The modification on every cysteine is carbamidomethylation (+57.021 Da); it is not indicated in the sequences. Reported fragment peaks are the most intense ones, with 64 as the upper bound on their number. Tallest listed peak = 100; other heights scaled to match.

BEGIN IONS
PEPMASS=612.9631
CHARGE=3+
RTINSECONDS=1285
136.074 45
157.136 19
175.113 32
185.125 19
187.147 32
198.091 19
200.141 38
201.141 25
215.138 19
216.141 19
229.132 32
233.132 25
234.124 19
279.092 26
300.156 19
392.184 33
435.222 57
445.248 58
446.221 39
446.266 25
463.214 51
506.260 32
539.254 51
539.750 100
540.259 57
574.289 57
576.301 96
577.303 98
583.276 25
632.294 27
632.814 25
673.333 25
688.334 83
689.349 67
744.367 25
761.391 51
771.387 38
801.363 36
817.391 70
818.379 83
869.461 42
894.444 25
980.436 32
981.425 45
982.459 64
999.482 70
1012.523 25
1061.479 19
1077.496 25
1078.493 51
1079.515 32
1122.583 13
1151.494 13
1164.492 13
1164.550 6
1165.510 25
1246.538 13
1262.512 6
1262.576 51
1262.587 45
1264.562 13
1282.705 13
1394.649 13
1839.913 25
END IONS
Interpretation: LADYLPSPYENEQAAR (99%)
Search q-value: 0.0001
Fragment assignments: 445.25 (y4), 574.29 (y5), 688.33 (y6), 817.39 (y7), 980.44 (y8), 1077.50 (y9), 539.25 (y9^2), 1164.55 (y10), 185.13 (b2), 300.16 (b3), 463.21 (b4), 576.30 (b5), 229.13 (y2-17), 818.38 (y14-17^2), 157.14 (a2), 435.22 (a4), 136.07 (imm. Y)

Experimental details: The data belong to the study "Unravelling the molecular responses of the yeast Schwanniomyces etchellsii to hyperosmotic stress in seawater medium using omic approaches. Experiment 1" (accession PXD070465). Proteolytic enzyme: trypsin. Instrument of acquisition: TripleTOF 6600+.